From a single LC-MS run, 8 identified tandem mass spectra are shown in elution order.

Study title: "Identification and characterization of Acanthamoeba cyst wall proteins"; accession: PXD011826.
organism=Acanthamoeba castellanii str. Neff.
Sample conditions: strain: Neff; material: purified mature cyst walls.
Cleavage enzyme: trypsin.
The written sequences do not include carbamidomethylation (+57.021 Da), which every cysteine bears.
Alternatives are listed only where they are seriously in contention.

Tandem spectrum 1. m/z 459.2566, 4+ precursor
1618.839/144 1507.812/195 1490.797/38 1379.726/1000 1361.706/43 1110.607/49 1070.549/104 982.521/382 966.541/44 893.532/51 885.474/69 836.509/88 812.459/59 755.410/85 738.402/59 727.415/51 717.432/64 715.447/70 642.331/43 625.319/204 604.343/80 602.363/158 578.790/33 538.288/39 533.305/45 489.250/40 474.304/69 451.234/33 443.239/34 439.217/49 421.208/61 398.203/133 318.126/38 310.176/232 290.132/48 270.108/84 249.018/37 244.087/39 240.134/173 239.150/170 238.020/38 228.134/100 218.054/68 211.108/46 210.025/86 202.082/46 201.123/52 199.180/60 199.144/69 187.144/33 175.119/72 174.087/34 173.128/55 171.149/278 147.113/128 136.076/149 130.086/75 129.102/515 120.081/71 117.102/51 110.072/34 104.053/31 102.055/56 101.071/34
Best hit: VVQKPGDKPFISVEYK
Probability correct: 99%
Formula: C86H136N20O24
Theoretical neutral mass: 1833.0036 Da
Residues whose order the peaks leave open: P5-K8
Ion assignments: 147.113: y1; 310.176: y2; 439.217: y3; 538.288: y4; 625.319: y5; 738.402: y6; 885.474: y7; 443.239: y7++; 982.521: y8; 1379.726: y12; 1507.812: y13; 199.144: b2; 129.102: y1-H2O; 130.086: y1-NH3; 421.208: y3-H2O; 211.108: y3-H2O++; 1361.706: y12-H2O; 1490.797: y13-NH3; 1618.839: y14-NH3; 171.149: a2; 173.128: int(IS-CO); 201.123: int(IS); 228.134: int(VQ); 270.108: int(PGD); 398.203: int(KPGD); 101.071: imm Q; 102.055: imm E; 120.081: imm F; 136.076: imm Y

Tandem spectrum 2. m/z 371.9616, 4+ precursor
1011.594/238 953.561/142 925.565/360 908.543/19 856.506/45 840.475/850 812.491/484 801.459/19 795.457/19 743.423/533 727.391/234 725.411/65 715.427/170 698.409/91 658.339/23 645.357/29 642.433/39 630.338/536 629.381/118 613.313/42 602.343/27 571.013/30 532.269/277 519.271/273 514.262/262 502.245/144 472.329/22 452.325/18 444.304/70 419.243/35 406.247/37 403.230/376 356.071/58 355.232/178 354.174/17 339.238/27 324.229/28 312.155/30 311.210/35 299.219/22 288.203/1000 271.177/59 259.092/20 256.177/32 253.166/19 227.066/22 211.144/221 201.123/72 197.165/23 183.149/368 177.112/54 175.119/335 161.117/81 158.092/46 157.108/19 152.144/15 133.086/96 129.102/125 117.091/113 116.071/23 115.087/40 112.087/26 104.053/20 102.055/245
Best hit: RVDMKPLLEDIR
Probability correct: 99%
Formula: C64H113N19O19S
Theoretical neutral mass: 1483.8181 Da
Residues whose order the peaks leave open: R1-V2, D3-M4
Ion assignments: 175.119: y1; 288.203: y2; 403.230: y3; 532.269: y4; 645.357: y5; 256.177: b2; 502.245: b4; 630.338: b5; 727.391: b6; 840.475: b7; 953.561: b8; 157.108: y1-H2O; 158.092: y1-NH3; 271.177: y2-NH3; 514.262: y4-H2O; 419.243: y7-H2O++; 354.174: b3-NH3; 613.313: b5-NH3; 602.343: a5; 925.565: a8; 183.149: int(PL-CO); 211.144: int(PL); 324.229: int(PLL); 339.238: int(KPL); 452.325: int(KPLL); 102.055: imm E; 104.053: imm M; 112.087: imm R-NH3

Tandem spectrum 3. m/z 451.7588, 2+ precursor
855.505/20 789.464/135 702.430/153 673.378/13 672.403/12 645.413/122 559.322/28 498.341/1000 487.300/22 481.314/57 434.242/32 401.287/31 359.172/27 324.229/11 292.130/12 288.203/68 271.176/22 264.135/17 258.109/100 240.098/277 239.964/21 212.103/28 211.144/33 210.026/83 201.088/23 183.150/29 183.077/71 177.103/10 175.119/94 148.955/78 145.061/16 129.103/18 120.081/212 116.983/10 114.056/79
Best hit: (ac)-ASGFPILR
Probability correct: 99%
Formula: C42H67N11O11
Theoretical neutral mass: 901.5022 Da
Residues whose order the peaks leave open: none
Ion assignments: 175.119: y1; 288.203: y2; 401.287: y3; 498.341: y4; 645.413: y5; 702.430: y6; 789.464: y7; 114.056: b1; 201.088: b2; 258.109: b3; 271.176: y2-NH3; 481.314: y4-NH3; 183.077: b2-H2O; 240.098: b3-H2O; 145.061: int(SG); 183.150: int(PI-CO); 211.144: int(PI); 292.130: int(SGF); 324.229: int(PIL); 120.081: imm F

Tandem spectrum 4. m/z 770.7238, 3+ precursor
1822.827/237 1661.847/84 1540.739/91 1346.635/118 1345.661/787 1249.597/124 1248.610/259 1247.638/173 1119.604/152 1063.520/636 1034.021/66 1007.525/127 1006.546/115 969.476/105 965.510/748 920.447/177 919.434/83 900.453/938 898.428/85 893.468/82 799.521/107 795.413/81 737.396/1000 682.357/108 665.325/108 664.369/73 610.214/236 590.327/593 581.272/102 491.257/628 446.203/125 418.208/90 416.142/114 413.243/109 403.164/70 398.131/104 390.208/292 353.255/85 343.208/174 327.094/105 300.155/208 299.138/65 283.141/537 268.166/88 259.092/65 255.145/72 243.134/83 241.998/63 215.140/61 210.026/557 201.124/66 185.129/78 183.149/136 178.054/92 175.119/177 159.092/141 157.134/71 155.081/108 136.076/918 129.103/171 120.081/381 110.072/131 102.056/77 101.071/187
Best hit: LGPIWDSPVPGQYYFVTGGTR
Probability correct: 99%
Formula: C109H156N26O30
Theoretical neutral mass: 2309.1481 Da
Residues whose order the peaks leave open: L1-P3, I4-D6, S7-V9, G11-Q12, G18-T20
Ion assignments: 175.119: y1; 390.208: y4; 491.257: y5; 590.327: y6; 737.396: y7; 900.453: y8; 1063.520: y9; 1248.610: y11; 1345.661: y12; 268.166: b3; 682.357: b6; 965.510: b9; 1247.638: b12; 155.081: int(GP); 201.124: int(VT); 283.141: int(PGQ); 446.203: int(PGQY); 101.071: imm Q; 120.081: imm F; 136.076: imm Y; 159.092: imm W

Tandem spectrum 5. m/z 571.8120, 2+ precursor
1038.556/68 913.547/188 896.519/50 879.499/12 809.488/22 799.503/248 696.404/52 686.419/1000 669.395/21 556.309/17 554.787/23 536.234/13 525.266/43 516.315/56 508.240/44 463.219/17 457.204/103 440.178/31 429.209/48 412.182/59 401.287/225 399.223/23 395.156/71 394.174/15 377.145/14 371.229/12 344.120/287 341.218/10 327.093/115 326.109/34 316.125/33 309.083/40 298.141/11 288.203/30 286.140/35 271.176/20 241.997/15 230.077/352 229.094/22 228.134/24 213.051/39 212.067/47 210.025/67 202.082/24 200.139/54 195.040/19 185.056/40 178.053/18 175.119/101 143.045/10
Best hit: DNNLLGDLLR
Probability correct: 99%
Formula: C48H83N15O17
Theoretical neutral mass: 1141.6091 Da
Residues whose order the peaks leave open: D1-N2, L5-G6
Ion assignments: 175.119: y1; 288.203: y2; 401.287: y3; 516.315: y4; 686.419: y6; 799.503: y7; 913.547: y8; 230.077: b2; 344.120: b3; 457.204: b4; 271.176: y2-NH3; 556.309: y5-NH3; 669.395: y6-NH3; 896.519: y8-NH3; 212.067: b2-H2O; 213.051: b2-NH3; 326.109: b3-H2O; 327.093: b3-NH3; 440.178: b4-NH3; 202.082: a2; 316.125: a3; 429.209: a4; 200.139: int(NL-CO); 228.134: int(NL); 229.094: int(NN); 286.140: int(LGD); 341.218: int(NLL); 399.223: int(LLGD)

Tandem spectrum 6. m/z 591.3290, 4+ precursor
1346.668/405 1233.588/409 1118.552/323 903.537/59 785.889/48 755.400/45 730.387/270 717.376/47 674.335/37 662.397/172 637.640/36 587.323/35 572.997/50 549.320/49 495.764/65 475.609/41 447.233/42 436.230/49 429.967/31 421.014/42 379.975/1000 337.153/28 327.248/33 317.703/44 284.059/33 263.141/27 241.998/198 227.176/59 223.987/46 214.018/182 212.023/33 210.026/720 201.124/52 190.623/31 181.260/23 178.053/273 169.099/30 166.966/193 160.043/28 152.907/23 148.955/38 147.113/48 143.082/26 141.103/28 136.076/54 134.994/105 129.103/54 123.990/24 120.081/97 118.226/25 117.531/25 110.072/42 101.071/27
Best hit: AIHNILLQILDEGRLTDSQGR
Probability correct: 90%
Formula: C101H172N32O33
Theoretical neutral mass: 2361.2765 Da
Residues whose order the peaks leave open: A1-N4, L7-Q8, E12-D17, S18-R21
Ion assignments: 447.233: y4; 1118.552: y10; 1233.588: y11; 1346.668: y12; 730.387: y13++; 436.230: b4; 549.320: b5; 662.397: b6; 903.537: b8; 785.889: y14-NH3++; 101.071: imm Q; 110.072: imm H

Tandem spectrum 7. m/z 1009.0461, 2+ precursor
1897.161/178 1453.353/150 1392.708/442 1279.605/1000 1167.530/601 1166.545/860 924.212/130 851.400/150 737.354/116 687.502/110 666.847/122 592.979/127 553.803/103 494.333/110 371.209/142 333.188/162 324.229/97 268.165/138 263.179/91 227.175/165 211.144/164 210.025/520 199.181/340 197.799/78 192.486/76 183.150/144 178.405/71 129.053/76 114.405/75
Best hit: LLMGPILLDTVNFAADSAR
Probability correct: 90%
Formula: C90H149N23O27S
Theoretical neutral mass: 2016.0714 Da
Residues whose order the peaks leave open: M3-I6, D9-V11, F13-D16, S17-R19
Ion assignments: 333.188: y3; 737.354: y7; 851.400: y8; 1166.545: y11; 1392.708: y13; 227.175: b2; 199.181: a2; 183.150: int(PI-CO); 211.144: int(PI); 268.165: int(GPI); 324.229: int(PIL)

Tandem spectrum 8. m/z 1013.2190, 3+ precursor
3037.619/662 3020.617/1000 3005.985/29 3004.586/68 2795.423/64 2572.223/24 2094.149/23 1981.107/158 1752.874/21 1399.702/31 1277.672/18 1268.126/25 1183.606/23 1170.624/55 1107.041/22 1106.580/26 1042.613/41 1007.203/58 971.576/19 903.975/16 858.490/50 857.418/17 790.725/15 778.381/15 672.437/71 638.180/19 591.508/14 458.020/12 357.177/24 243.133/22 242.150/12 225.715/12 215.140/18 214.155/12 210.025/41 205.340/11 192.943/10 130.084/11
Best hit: QLNETIKDDNRVEPVMLAIADGLTLLR
Probability correct: 90%
Formula: C131H225N37O43S
Theoretical neutral mass: 3036.6278 Da
Residues whose order the peaks leave open: Q1-L2, N3-D9, N10-E13, P14-L17, A20-D21, G22-R27
Ion assignments: 672.437: y6; 858.490: y8; 971.576: y9; 1042.613: y10; 1981.107: y18; 242.150: b2; 778.381: b13++; 1183.606: b21++; 214.155: a2; 1007.203: parent-H2O+++; 3037.619: parent